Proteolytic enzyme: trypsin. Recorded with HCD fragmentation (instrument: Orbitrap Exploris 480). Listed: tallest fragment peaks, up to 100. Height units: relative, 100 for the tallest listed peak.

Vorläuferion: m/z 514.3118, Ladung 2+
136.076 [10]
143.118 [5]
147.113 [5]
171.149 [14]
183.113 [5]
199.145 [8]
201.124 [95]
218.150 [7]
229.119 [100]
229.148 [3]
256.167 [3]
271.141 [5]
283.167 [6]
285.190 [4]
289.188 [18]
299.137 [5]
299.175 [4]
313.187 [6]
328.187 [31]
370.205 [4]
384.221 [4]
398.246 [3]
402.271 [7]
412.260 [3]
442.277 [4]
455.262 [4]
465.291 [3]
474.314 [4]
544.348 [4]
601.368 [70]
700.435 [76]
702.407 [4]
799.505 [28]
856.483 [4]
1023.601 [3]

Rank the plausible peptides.
DLVVGAAIAAK, near certain, 99%

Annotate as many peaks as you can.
{"147.113": "y1+", "171.149": "internal VV-CO", "199.145": "internal VV", "201.124": "a2+", "218.150": "y2+", "229.119": "b2+", "256.167": "internal VVG", "289.188": "y3+", "313.187": "internal GAAI", "328.187": "b3+", "402.271": "y4+", "544.348": "y6+", "601.368": "y7+", "700.435": "y8+", "799.505": "y9+"}

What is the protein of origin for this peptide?
Uncharacterized protein (BV898_09756, A0A1W0WLN1, Hypsibius exemplaris), residues 366 to 376.

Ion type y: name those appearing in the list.
y1, y2, y3, y4, y6, y7, y8 and y9.